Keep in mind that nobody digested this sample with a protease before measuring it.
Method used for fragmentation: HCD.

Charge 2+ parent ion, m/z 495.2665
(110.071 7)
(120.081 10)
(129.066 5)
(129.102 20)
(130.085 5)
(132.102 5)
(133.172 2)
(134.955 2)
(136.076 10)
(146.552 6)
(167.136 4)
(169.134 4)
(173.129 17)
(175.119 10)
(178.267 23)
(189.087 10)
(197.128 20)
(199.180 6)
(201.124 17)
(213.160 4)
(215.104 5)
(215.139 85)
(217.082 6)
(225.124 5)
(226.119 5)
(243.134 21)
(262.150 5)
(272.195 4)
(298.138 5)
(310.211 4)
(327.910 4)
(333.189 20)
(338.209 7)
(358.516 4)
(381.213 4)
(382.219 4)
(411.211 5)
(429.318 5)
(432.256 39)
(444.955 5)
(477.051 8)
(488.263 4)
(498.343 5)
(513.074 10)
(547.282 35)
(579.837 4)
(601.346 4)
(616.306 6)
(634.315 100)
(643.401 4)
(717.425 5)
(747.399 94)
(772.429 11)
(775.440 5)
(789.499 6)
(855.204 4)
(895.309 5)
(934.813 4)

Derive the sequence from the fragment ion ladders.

Given a precursor m/z of 495.2665 and a charge of 2+, the neutral mass equals 988.518 Da.

y ions read from the C-terminal end; the starting point is water plus a proton (19.018):
y1 175.119: +156.101 = R
y2 262.150: +87.031 = S
y3 333.189: +71.039 = A
y4 432.256: +99.067 = V
y5 547.282: +115.026 = D
y6 634.315: +87.033 = S
y7 747.399: +113.084 = L/I
MH+ - last y ion: 242.13 = a gap that fits E + L/I, or K + N (order open)

Together the steps give (242.13 Da)LSDVASR, with each open stretch written as its mass. I and L are not distinguished.

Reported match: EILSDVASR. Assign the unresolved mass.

EI weighs 242.127, for the gap of 242.13.
The whole peptide comes to 988.519 Da, against 988.518 measured.

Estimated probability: 0.99
Explained peaks:
ion	m/z
y1+	175.119
y2+	262.150
y3+	333.189
y4+	432.256
y5+	547.282
y6+	634.315
y7+	747.399
b2+	243.134
y6-H2O+	616.306
b2-H2O+	225.124
b3-H2O+	338.209
a2+	215.139
int LS-CO	173.129
int LS	201.124
int DV	215.104